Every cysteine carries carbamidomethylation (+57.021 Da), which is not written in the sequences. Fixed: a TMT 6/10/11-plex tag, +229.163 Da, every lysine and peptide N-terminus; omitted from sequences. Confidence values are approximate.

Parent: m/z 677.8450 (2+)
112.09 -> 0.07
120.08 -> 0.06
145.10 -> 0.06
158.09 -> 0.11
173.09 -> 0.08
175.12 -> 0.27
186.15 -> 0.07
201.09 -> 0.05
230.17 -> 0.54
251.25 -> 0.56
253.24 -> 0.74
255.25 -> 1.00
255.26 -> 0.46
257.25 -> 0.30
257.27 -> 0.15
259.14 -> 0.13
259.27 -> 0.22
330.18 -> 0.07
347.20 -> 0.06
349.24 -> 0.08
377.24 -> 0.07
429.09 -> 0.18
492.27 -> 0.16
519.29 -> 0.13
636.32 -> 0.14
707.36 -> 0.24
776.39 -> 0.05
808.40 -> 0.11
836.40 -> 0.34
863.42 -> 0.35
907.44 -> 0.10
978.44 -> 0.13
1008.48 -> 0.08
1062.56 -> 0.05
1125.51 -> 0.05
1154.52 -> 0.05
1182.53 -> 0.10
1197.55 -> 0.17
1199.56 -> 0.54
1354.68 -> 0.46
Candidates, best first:
1. FDSGAEATATR 0.99
PTMs: only the fixed ones; Formula: C54[13C]4H92N15[15N]O21; Share of listed intensity explained: 44%; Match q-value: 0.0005; Protein match: alpha-1,2-Mannosidase (A0A3Q2GN43); Location: 313-323; Observed mass: 1353.675 Da; Stretches of unproven order: A9-T10
Labelled peaks: 175.12 y1 | 347.20 y3 | 519.29 y5 | 776.39 y8 | 863.42 y9 | 978.44 y10 | 377.24 b1 | 492.27 b2 | 636.32 b4 | 707.36 b5 | 836.40 b6 | 907.44 b7 | 1008.48 b8 | 158.09 y1-NH3 | 259.14 y2-NH3 | 330.18 y3-NH3 | 349.24 a1 | 808.40 a6 | 1354.68 parent | 112.09 imm. R-NH3 | 120.08 imm. F | 230.17 intact tag

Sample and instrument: Organism(s): Cyprinodon variegatus. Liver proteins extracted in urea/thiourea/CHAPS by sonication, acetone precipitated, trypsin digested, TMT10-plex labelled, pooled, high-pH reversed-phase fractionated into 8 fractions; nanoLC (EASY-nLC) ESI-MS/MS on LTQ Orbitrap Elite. Digested with trypsin. Instrument of acquisition: LTQ Orbitrap Elite.